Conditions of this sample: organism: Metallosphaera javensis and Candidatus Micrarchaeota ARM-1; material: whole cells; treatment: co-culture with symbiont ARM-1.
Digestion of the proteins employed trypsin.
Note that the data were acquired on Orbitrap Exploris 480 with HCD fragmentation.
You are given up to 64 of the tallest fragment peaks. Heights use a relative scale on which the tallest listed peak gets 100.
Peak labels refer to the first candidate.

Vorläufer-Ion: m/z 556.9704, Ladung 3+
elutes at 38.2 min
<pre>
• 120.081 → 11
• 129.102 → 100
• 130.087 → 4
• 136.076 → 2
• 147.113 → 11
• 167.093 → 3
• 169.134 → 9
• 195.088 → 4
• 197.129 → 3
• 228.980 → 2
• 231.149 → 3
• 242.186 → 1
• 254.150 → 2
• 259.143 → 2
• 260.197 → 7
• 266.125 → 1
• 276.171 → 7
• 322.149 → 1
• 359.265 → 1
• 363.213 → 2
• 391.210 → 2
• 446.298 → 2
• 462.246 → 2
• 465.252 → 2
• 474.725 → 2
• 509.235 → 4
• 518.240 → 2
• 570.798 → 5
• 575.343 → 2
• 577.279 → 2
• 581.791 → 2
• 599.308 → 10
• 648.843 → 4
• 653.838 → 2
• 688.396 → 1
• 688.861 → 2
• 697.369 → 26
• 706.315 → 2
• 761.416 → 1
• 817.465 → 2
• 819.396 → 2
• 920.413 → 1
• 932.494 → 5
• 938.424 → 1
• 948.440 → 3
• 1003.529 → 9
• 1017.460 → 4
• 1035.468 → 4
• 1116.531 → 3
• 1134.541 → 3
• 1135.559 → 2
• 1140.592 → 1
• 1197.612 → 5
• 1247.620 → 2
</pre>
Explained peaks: no assignments
Potential peptides: not identified